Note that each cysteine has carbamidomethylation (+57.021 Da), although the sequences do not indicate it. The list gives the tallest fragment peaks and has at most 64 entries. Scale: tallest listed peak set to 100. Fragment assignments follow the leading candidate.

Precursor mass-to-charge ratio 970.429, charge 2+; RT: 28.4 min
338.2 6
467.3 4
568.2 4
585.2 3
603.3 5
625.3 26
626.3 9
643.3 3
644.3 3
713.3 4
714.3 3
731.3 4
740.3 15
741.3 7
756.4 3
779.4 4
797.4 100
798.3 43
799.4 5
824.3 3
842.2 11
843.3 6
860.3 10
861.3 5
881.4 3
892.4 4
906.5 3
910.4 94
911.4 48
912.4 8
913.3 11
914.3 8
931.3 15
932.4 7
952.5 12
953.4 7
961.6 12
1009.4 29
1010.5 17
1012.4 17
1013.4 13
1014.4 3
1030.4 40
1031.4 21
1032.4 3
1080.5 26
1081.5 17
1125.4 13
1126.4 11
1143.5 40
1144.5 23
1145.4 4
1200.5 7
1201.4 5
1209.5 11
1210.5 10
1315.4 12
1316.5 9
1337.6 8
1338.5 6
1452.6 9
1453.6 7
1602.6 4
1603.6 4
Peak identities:
  338.2 y2
  467.3 y3
  568.2 y4
  625.3 y5
  740.3 y6
  797.4 y7
  910.4 y8
  1009.4 y9
  1080.5 y10
  1209.5 y11
  1337.6 y12
  1452.6 y13
  603.3 b5
  731.3 b6
  860.3 b7
  931.3 b8
  1030.4 b9
  1143.5 b10
  1200.5 b11
  1315.4 b12
  1602.6 b15
  779.4 y7-H2O
  892.4 y8-H2O
  585.2 b5-H2O
  713.3 b6-H2O
  842.2 b7-H2O
  913.3 b8-H2O
  1012.4 b9-H2O
  1125.4 b10-H2O
  961.6 parent-H2O(2+)
  626.3 y5 M+1
  741.3 y6 M+1
  798.3 y7 M+1
  861.3 b7 M+1
  911.4 y8 M+1
  932.4 b8 M+1
  1010.5 y9 M+1
  1031.4 b9 M+1
  1081.5 y10 M+1
  1144.5 b10 M+1
  1201.4 b11 M+1
  1210.5 y11 M+1
  1316.5 b12 M+1
  1338.5 y12 M+1
  1453.6 y13 M+1
  1603.6 b15 M+1
Candidate sequences:
- ETQEDQEAVLGDGTEYR 99%
Mods: none; Molecular formula: C79H122N22O35; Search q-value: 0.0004; Neutral mass: 1938.843 Da; Residues the ladder does not order: E1-E4, Y16-R17

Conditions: Sample conditions: run type: standard; material: synthetic tryptic peptide pool. Instrument: Orbitrap Fusion ETD, CID. The fragment scans are low resolution (about ±0.5 m/z). The sample consists of synthetic peptides.